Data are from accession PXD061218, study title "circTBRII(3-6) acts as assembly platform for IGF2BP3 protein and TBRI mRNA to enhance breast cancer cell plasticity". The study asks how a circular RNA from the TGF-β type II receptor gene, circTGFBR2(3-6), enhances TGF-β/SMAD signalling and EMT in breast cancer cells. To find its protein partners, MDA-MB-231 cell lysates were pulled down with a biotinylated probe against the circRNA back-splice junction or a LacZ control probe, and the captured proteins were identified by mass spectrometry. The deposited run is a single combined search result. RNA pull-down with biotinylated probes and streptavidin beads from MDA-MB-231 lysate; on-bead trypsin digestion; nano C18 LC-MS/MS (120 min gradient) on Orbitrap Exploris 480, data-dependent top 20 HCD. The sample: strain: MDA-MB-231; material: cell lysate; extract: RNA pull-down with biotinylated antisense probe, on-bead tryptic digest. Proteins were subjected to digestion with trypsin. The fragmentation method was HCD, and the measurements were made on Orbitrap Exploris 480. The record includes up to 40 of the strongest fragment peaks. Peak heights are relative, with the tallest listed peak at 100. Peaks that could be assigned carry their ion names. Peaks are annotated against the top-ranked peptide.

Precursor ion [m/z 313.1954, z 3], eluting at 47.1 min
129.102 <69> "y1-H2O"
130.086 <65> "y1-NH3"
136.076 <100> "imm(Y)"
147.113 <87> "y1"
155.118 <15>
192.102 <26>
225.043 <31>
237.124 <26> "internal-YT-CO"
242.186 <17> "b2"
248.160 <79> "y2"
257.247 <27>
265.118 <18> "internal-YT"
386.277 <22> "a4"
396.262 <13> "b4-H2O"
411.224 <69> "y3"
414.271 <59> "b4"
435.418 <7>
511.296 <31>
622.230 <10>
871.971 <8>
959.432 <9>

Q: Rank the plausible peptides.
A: KLTALYTK, 0.99

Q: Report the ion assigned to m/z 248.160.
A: The peak at m/z 248.160 is the ion y2, which here means the last 2 residues (TK), charge 1+.

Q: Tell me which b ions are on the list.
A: b2 and b4.

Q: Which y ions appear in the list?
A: y1, y2 and y3.

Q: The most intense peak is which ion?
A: m/z: 136.076 | Ion: imm(Y) | Description: the immonium ion of tyrosine